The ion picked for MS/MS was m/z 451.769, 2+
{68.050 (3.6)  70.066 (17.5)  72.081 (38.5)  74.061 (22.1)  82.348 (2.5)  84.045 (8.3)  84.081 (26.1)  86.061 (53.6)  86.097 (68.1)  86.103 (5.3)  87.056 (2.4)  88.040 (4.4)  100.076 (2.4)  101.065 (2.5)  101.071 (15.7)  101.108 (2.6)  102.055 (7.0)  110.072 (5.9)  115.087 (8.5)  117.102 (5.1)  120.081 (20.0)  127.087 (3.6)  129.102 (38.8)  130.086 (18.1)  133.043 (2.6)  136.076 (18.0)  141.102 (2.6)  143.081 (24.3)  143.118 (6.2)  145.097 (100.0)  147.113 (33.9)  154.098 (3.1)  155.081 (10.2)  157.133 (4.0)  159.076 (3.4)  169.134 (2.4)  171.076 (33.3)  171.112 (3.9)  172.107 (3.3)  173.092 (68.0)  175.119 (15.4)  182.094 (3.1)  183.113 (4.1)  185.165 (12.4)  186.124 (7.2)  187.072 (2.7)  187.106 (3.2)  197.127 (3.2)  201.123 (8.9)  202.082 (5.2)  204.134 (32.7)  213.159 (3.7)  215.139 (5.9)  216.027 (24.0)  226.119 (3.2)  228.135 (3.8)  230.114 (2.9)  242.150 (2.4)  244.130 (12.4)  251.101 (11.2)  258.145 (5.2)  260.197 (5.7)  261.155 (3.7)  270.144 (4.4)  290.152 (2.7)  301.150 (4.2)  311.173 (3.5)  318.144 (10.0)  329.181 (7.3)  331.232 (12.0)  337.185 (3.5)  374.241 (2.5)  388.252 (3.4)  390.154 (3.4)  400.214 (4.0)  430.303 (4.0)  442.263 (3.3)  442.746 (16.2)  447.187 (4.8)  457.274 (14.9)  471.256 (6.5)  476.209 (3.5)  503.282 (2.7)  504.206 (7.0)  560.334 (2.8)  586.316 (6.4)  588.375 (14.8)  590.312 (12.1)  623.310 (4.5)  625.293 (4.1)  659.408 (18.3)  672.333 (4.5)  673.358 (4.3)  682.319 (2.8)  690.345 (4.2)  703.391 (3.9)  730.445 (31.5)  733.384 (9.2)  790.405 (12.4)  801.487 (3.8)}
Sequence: TAAASAVALK
How sure: confident, 99%
Elemental formula: C39H71N11O13 | Calculated monoisotopic mass: 901.5233 Da | Matched intensity: 52% | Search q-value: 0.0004 | Measured neutral mass: 901.523 Da | Stretches of unproven order: S5-A6
Assigned peaks:
| m/z | ion |
|---|---|
| 147.113 | y1 |
| 260.197 | y2 |
| 331.232 | y3 |
| 430.303 | y4 |
| 588.375 | y6 |
| 659.408 | y7 |
| 730.445 | y8 |
| 801.487 | y9 |
| 173.092 | b2 |
| 244.130 | b3 |
| 129.102 | y1-H2O |
| 130.086 | y1-NH3 |
| 155.081 | b2-H2O |
| 226.119 | b3-H2O |
| 74.061 | a1 |
| 145.097 | a2 |
| 115.087 | internal-AA-CO |
| 143.081 | internal-AA |
| 143.118 | internal-AV-CO |
| 159.076 | internal-AS |
| 171.112 | internal-AV |
| 230.114 | internal-AAS |
| 242.150 | internal-AVA |
| 258.145 | internal-SAV |
| 301.150 | internal-AAAS |
| 329.181 | internal-ASAV |
| 72.081 | immonium V |
| 84.081 | immonium K-NH3 |
| 86.097 | immonium L/I |
| 101.108 | immonium K |

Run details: Proteolysis was carried out with trypsin. Mass spectrometer: Q Exactive HF-X. Fragmentation method: HCD.